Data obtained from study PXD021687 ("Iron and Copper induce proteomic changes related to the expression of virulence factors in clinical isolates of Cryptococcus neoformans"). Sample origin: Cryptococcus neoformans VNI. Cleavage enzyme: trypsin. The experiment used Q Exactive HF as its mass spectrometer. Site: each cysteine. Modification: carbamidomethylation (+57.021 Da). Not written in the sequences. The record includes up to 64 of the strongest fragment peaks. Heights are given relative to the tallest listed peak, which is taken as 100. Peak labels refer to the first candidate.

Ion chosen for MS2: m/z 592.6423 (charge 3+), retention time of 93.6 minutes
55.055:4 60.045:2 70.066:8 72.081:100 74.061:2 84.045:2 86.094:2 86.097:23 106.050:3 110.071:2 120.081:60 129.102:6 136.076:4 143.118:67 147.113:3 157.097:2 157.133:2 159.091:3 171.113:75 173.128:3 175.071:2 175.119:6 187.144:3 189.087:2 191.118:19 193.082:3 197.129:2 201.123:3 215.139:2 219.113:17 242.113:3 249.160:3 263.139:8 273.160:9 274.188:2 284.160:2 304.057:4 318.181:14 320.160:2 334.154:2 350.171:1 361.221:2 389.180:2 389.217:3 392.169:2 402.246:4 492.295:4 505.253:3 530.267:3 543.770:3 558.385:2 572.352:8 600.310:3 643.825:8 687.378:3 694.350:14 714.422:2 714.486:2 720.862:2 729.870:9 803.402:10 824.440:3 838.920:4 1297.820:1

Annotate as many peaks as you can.
175.12 is y1, 274.19 is y2, 402.25 is y3, 572.35 is y5, 687.38 is y6, 824.44 is y7, 543.77 is y9++, 600.31 is y10++, 643.83 is y11++, 694.35 is y12++, 729.87 is y13++, 803.40 is y14++, 838.92 is y15++, 171.11 is b2, 318.18 is b3, 389.22 is b4, 720.86 is y13-H2O++, 143.12 is a2, 361.22 is a4, 173.13 is int SL-CO, 189.09 is int TS, 191.12 is int AF-CO, 201.12 is int SL, 219.11 is int AF, 320.16 is int FAT, 60.05 is S immonium, 72.08 is V immonium, 74.06 is T immonium, 84.05 is Q-NH3 immonium, 86.10 is L/I immonium, 110.07 is H immonium, 120.08 is F immonium

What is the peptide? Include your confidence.
VAFATSLFDHDGIQVR
Posterior probability: 99%

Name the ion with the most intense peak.
The peak at m/z 72.081 is assigned to V immonium, which represents the immonium ion of valine.

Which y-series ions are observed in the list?
y1, y2, y3, y5, y6, y7, y9, y10, y11, y12, y13, y14 and y15.

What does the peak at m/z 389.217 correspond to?
That peak, m/z 389.217, is b4: the first 4 residues (VAFA), charge 1+.

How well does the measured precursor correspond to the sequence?
Theory gives m/z 592.6407; the error is then +2.7 ppm.